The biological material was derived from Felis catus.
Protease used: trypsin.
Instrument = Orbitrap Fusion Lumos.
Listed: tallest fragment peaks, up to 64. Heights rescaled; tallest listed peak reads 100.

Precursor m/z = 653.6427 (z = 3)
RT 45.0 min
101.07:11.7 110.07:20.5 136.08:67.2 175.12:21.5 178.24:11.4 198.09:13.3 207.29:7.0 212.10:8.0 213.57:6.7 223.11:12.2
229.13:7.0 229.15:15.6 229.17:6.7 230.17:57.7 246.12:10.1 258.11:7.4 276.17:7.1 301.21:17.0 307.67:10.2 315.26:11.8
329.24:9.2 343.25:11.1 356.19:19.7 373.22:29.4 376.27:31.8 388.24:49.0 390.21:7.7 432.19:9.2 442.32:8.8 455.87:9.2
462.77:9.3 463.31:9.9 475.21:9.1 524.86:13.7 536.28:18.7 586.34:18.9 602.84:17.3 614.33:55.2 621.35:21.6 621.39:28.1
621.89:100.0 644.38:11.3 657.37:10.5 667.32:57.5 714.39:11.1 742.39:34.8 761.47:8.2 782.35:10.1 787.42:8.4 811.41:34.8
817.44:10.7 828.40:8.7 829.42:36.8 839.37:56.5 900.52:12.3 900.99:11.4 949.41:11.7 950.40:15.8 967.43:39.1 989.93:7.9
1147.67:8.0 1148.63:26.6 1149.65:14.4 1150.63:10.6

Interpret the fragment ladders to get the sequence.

With a charge of 3+, the precursor at m/z 653.6427 amounts to 1957.906 Da as a neutral molecule.

Series: y; read from: C-terminus; start: water plus a proton (19.018):
y1 175.12: +156.10 = R
y2 276.17: +101.05 = T
y3 373.22: +97.05 = P
y4 536.28: +163.06 = Y
y5 667.32: +131.04 = M
y6 782.35: +115.03 = D
y7 839.37: +57.02 = G
y8 967.43: +128.06 = Q
What is left from the last y ion to MH+: 991.48 = a gap, not read here

b series from the N-terminal end, starting value H+ (1.007):
b1 301.21: +300.20 = A with the terminal +229.16
b2 388.24: +87.03 = S
b4 614.33: +226.09 = a gap consistent with E + P
b5 742.39: +128.06 = Q
b6 829.42: +87.03 = S

Across the two ladders, b 829.42 to the complement of y 967.43: 163.07 = Y

These steps get as far as (tmt)-AS<gap 226.09>QSYQGDMYPTR, leaving the gaps open.

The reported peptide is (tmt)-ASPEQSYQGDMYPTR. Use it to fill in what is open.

PE weighs 226.095, for the gap of 226.09.
The peptide's calculated mass is 1957.904 Da.

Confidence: almost certain, 99%
Annotation: Q immonium 101.07, Y immonium 136.08, y(1) 175.12, whole tag 230.17, internal EQ 258.11, y(2) 276.17, b(1) 301.21, y(3)-NH3 356.19, y(3) 373.22, b(2) 388.24, y(8)-H2O++ 475.21, y(4) 536.28, a(4) 586.34, b(4) 614.33, y(5) 667.32, a(5) 714.39, b(5) 742.39, y(6) 782.35, b(6)-H2O 811.41, b(6) 829.42, y(7) 839.37, y(8)-H2O 949.41, y(8)-NH3 950.40, y(8) 967.43